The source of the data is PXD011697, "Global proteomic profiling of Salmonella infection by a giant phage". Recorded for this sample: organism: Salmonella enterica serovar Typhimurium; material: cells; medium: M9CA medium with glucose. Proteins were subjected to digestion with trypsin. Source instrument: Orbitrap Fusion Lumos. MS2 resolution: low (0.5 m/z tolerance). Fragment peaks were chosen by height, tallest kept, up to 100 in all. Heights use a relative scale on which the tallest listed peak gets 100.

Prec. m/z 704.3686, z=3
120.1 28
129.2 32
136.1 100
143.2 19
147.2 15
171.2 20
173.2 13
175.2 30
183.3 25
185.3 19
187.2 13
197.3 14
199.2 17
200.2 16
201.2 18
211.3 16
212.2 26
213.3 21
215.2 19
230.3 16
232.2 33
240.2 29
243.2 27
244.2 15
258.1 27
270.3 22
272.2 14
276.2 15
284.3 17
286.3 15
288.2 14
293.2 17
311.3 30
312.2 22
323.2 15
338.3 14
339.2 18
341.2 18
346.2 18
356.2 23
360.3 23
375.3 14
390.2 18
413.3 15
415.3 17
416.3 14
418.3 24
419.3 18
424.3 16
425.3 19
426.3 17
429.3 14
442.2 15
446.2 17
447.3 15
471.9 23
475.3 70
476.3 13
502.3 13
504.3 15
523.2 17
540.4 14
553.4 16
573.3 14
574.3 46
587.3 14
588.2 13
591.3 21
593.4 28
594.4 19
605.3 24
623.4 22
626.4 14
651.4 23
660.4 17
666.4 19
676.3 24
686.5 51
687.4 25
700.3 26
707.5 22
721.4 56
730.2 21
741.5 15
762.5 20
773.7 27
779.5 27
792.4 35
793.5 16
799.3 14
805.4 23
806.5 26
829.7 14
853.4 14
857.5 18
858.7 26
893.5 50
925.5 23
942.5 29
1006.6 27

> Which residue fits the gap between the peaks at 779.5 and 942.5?
Here the gap is 163.0, a match for tyrosine (Y) with its residue mass of 163.1.

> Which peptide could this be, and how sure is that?
* QNIPVNLYYLTAFVGADGR (99%)

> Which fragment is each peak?
136.1 imm Y, 475.3 y(5), 721.4 y(7), 893.5 y(9), 574.3 y(6), 792.4 y(8), 232.2 y(2), 175.2 y(1), 942.5 b(8), 120.1 imm F, 779.5 b(7), 1006.6 y(10), 243.2 b(2), 418.3 y(4), 925.5 b(8)-NH3, 356.2 b(3), 762.5 b(7)-NH3, 215.2 a(2) or y(2)-NH3, 666.4 b(6), 339.2 b(3)-NH3, 660.4 b(11) 2+, 793.5 y(8) isotope, 553.4 b(9) 2+, 476.3 y(5) isotope

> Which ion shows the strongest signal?
Identity of m/z 136.1: imm Y - the immonium ion of tyrosine.

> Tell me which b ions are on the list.
b2, b3, b6, b7, b8, b9 and b11.

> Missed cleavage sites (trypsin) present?
There are none.